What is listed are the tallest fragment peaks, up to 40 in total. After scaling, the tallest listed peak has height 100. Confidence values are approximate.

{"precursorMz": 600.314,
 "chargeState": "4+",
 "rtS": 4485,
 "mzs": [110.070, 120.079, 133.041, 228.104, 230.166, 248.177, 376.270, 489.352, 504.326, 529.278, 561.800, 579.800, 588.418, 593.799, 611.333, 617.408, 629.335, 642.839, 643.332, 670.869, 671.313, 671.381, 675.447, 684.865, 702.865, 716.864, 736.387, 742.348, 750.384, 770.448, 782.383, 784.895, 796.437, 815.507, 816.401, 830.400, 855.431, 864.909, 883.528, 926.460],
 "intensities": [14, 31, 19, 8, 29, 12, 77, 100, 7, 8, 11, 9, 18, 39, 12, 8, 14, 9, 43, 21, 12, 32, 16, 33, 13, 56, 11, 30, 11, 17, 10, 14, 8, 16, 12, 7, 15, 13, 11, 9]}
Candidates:
1) [TMT6plex]-ELNARPM[Oxidation]EVFMC[Carbamidomethyl]SVLK[TMT6plex] - very high
Mods: a TMT 6/10/11-plex tag on the N-terminus, oxidation on M7, carbamidomethylation on C12 and a TMT 6/10/11-plex tag on K16; Formula: C99[13C]8H178N24[15N]2O29S3; Theoretical neutral mass: 2397.2624 Da; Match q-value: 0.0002; Neutral mass: 2397.227 Da; Residues the ladder does not order: E1-M7
Fragment matches:
F immonium 120.08
C(cam) immonium 133.04
intact tag 230.17
y1 376.27
y2 489.35
b7++ 529.28
y3 588.42
b8++ 593.80
b9++ 643.33
y4 675.45
b10++ 716.86
b11++ 782.38
b5-NH3 796.44

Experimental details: The material is from Mus musculus. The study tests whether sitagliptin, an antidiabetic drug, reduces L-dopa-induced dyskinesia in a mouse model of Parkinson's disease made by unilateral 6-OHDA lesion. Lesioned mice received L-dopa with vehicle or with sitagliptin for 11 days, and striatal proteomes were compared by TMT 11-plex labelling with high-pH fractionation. Recorded for this sample: run type: fraction series; material: striatum; mixed conditions: vehicle + L-dopa and sitagliptin + L-dopa; fraction: fraction 11. Protease for the digest: trypsin. Setup: Orbitrap Exploris 240, HCD.